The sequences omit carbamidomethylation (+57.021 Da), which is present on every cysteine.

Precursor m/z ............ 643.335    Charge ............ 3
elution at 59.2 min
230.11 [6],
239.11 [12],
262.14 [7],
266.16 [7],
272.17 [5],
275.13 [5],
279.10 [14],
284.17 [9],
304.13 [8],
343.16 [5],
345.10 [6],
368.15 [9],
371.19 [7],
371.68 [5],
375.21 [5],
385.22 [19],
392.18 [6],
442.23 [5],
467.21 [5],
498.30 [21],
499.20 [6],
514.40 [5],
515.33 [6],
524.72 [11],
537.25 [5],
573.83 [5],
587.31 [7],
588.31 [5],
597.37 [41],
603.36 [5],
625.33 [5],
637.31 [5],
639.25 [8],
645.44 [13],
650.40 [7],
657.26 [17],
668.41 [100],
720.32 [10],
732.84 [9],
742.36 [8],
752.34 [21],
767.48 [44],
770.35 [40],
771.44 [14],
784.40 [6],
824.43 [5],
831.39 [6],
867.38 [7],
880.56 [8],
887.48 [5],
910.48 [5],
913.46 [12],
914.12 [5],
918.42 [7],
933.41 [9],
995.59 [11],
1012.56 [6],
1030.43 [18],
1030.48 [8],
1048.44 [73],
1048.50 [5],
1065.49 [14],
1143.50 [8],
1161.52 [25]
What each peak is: y(2) +HK = 284.17 | y(3) +T = 385.22 | y(4) +L = 498.30 | y(5) +V = 597.37 | y(6) +A = 668.41 | y(7) +V = 767.48 | y(8) +L = 880.56 | y(9) +D = 995.59 | b(3) +ETH = 368.15 | b(4) +M = 499.20 | b(6) +TG = 657.26 | b(7) +I = 770.35 | b(8) +Y = 933.41 | b(8)^2 = 467.21 | b(9) +D = 1048.44 | b(9)^2 = 524.72 | b(10) +L = 1161.52 | y(2)-H2O = 266.16 | y(6)-H2O = 650.40 | b(6)-H2O = 639.25 | b(7)-H2O = 752.34 | b(9)-H2O = 1030.43 | b(10)-H2O = 1143.50 | int(TH) = 239.11 | int(YD) = 279.10 | int(IYD) = 392.18
Peptide call: ETHMTGIYDLVAVLTHK (0.99)
Modified residues: none; Theoretical neutral mass: 1926.9873 Da; Cleavages seen: 12 of 16; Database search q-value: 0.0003; Order taken from the database: E1-H3, T5-G6, H16-K17

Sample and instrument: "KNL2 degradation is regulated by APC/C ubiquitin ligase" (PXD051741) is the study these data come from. Origin (species): Arabidopsis thaliana. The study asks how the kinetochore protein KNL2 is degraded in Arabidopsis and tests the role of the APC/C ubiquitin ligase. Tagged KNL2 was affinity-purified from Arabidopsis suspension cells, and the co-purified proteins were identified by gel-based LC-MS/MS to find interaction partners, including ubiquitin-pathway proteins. Experimental condition: extract: IgG bead affinity purification, in-gel tryptic digest. Proteolysis: trypsin. Note that the instrument was maXis.